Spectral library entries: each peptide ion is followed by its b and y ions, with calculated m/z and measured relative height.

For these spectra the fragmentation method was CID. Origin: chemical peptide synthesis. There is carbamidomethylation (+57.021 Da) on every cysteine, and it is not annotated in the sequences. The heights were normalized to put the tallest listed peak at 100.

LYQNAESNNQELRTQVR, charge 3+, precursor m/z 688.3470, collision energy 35
277.155 8 b2;
386.743 3 y6²⁺;
405.213 6 b3;
451.264 2 y7²⁺;
503.294 2 y4;
515.294 2 y8²⁺;
519.256 3 b4;
572.315 5 y9²⁺;
590.293 50 b5;
629.337 14 y10²⁺;
672.853 31 y11²⁺;
719.336 3 b6;
737.374 80 y12²⁺;
772.892 38 y13²⁺;
806.368 1 b7;
829.914 94 y14²⁺;
831.398 10 b14²⁺;
893.943 100 y15²⁺;
895.427 17 b15²⁺;
975.475 11 y16²⁺

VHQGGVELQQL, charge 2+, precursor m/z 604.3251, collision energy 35
237.135 4 b2;
240.122 6 b5²⁺;
260.160 16 y2;
354.177 4 b7²⁺;
365.193 3 b3;
388.219 8 y3;
410.719 7 b8²⁺;
422.215 1 b4;
474.749 24 b9²⁺;
479.236 3 b5;
501.303 8 y4;
538.778 100 b10²⁺;
578.305 29 b6;
630.346 9 y5;
707.347 31 b7;
786.436 1 y7;
820.431 39 b8;
843.457 2 y8;
948.490 58 b9;
971.516 3 y9;
1076.548 2 b10

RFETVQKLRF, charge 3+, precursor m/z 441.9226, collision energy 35
166.086 27 y1;
267.637 5 b4²⁺;
282.187 5 y4²⁺;
304.177 5 b2;
317.171 2 b5²⁺;
322.187 12 y2;
346.216 10 y5²⁺;
381.201 5 b6²⁺;
395.750 10 y6²⁺;
433.219 95 b3;
435.271 100 y3;
501.790 5 b8²⁺;
510.795 2 y8²⁺;
534.267 65 b4;
563.366 75 y4;
579.841 60 b9²⁺;
584.330 8 y9²⁺;
633.336 65 b5;
691.425 50 y5;
761.394 20 b6